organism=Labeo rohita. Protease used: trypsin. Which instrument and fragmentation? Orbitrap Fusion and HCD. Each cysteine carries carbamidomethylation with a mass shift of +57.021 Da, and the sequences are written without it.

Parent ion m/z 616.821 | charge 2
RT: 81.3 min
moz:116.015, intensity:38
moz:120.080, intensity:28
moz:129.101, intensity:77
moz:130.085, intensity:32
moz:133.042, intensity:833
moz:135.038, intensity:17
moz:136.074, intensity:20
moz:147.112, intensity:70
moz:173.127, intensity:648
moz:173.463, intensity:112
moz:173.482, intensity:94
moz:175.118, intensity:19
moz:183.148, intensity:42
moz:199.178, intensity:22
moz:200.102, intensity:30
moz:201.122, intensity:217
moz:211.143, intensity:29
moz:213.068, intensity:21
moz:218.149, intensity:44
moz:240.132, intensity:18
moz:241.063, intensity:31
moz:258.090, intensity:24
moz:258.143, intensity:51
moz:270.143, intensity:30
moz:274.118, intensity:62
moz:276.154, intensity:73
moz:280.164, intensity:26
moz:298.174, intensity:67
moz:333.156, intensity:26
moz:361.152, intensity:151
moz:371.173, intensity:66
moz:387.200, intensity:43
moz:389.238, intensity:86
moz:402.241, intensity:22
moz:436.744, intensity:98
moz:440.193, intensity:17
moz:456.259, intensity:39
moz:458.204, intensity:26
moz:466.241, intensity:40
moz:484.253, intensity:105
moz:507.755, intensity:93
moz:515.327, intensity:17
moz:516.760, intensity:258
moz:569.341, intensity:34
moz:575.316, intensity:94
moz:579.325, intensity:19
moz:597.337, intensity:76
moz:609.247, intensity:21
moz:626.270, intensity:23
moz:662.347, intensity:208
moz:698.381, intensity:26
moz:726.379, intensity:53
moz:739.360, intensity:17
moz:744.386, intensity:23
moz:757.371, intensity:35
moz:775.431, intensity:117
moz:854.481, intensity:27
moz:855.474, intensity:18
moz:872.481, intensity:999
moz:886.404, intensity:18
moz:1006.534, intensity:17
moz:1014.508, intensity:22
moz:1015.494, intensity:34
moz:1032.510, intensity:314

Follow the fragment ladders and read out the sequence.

Precursor: m/z 616.821; charge: 2+; neutral mass: 1231.627 Da.

y series (read from the C-terminus; start 19.018, water plus a proton):
y1 147.112: +128.094 = K
y2 276.154: +129.042 = E
y3 389.238: +113.084 = L/I
y4 575.316: +186.078 = W
y5 662.347: +87.031 = S
y6 775.431: +113.084 = L/I
y7 872.481: +97.050 = P
y8 1032.510: +160.029 = C(+57.02)
Spacing between the final y ion and MH+: 200.12 = perhaps L/I + S, or T + V (order unknown)

b ions in order from the N-terminus, measured from a proton (1.007):
b2 201.122: +200.115 = perhaps L/I + S, or T + V (order unknown)
b3 361.152: +160.030 = C(+57.02)
b4 458.204: +97.052 = P

Putting the steps together: <200.115>CPLSWLEK. This is not a full sequence. Leu and Ile weigh the same, so both are written L.

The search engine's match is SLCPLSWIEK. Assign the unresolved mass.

Gap 200.115 -> SL (200.116)
Total: 1231.627 Da calculated, 1231.627 Da from the precursor.

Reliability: 99%
Identified fragments:
y1-18: 129.101
y1-17: 130.085
Imm-C(cam): 133.042
y1: 147.112
a2: 173.127
int. PL-28: 183.148
b2: 201.122
int. PL: 211.143
int. CP: 258.090
y2-18: 258.143
int. LC: 274.118
y2: 276.154
int. PLS-18: 280.164
int. PLS: 298.174
a3: 333.156
b3: 361.152
int. LCP: 371.173
int. LSW: 387.200
y3: 389.238
y7^2: 436.744
b4-18: 440.193
b4: 458.204
int. LCPL: 484.253
y8-18^2: 507.755
y8^2: 516.760
y4: 575.316
int. PLSWI: 597.337
y5: 662.347
int. PLSWIE: 726.379
y6: 775.431
y7: 872.481
y8-18: 1014.508
y8-17: 1015.494
y8: 1032.510